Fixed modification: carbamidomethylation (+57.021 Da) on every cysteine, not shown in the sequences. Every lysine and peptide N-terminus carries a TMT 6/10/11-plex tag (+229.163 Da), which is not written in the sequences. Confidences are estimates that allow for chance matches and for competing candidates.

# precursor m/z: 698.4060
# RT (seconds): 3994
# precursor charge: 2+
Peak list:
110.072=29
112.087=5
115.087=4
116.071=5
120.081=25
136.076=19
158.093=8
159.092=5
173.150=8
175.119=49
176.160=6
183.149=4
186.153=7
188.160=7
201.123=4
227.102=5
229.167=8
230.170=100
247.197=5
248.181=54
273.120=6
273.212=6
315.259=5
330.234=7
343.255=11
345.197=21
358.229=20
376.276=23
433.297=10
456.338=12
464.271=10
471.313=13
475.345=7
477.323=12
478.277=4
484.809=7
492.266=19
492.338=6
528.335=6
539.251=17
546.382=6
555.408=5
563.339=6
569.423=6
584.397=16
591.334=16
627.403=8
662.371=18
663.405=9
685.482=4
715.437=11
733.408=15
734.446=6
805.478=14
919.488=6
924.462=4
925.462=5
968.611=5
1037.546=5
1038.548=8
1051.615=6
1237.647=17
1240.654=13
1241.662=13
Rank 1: DFVAAWTK (confidence 0.99)
PTMs: only the fixed ones; Monoisotopic mass: 1394.7964 Da; Share of listed intensity explained: 39%; Backbone bonds with an ion: 7 of 7; Protein match: Catalase-peroxidase (katG, Q31MN3); Location: 703-710; Organism: Synechococcus elongatus
Identified fragments:
* 230.170 = intact tag
* 120.081 = Imm-F
* 376.276 = y1
* 345.197 = b1
* 492.266 = b2
* 662.371 = b4
* 591.334 = b3
* 733.408 = b5
* 805.478 = y5
* 477.323 = y2
* 464.271 = a2
* 663.405 = y3
* 734.446 = y4
* 563.339 = a3
* 919.488 = b6
* 1051.615 = y7
* 159.092 = Imm-W

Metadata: Biological source: Synechococcus elongatus PCC 7942 = FACHB-805. Proteolysis was carried out with trypsin.